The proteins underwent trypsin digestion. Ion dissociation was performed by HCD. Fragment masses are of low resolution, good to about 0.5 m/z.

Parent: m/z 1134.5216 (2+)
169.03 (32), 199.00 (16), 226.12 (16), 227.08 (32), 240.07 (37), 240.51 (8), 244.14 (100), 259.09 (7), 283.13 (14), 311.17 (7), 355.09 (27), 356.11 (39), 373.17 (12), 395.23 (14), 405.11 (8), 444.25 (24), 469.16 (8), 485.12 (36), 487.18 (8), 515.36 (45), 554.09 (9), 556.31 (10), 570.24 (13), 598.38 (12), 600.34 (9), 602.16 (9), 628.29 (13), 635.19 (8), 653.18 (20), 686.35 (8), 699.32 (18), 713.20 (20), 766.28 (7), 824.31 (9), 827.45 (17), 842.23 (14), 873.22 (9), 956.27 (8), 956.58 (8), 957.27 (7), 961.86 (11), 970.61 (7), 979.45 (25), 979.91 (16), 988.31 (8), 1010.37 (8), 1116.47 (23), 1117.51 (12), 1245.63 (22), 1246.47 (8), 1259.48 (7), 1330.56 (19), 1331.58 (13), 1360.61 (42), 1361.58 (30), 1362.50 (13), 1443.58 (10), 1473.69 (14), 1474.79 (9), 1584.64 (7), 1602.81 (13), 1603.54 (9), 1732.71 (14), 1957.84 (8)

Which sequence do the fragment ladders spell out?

The 2+ precursor ion, m/z 1134.5216, has neutral mass 2267.029 Da.

y series | from C-terminus | start H2O + H+ (19.018):
y2 244.14: +225.12 = a gap consistent with K/Q + P
y3 373.17: +129.03 = E
y4 444.25: +71.08 = A
y5 515.36: +71.11 = A
y6 628.29: +112.93 = L/I
y7 699.32: +71.03 = A
y8 827.45: +128.13 = K/Q
y9 956.58: +129.13 = E
y10 1116.47: +159.89 = C(+57.02)
y11 1245.63: +129.16 = E
y12 1360.61: +114.98 = D
y13 1473.69: +113.08 = L/I
y14 1602.81: +129.12 = E
y ion 1957.84: +355.03 = residues left unassigned
Difference between MH+ and the last y ion: 310.20 = a gap consistent with F + Y, or M(+15.99) + Y

Take a proton (1.007) as the start and read the b series from the N-terminus:
b ion 240.07: +239.06 = residues left unassigned
b ion 311.17: +71.10 = A

These singly charged ions give only part of the sequence: (239.06 Da)A(355.03 Da)ELDEC(+57.02)E(K/Q)ALAAE(225.12 Da). L is written for L/I.

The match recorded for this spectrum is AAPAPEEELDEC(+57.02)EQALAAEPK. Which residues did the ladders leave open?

AAP accounts for the 239.06 gap (calc. 239.127).
PEE accounts for the 355.03 gap (calc. 355.138).
PK accounts for the 225.12 gap (calc. 225.148).
Calculated mass 2267.026 Da; observed 2267.029 Da.

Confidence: near certain, 99%
What each peak is:
244.14 → y2
515.36 → y5
1360.61 → y12
356.11 → y3-NH3
240.07 → b3
227.08 → y2-NH3
1361.58 → y12 M+1
979.45 → y17 2+
444.25 → y4
1116.47 → y10
1245.63 → y11
699.32 → y7
827.45 → y8
226.12 → y2-H2O
1473.69 → y13
283.13 → a4
628.29 → y6
1602.81 → y14
373.17 → y3
1117.51 → y10 M+1
1474.79 → y13 M+1
1246.47 → y11 M+1
956.58 → y9
1957.84 → y17
1584.64 → y14-H2O
311.17 → b4
970.61 → y17-H2O 2+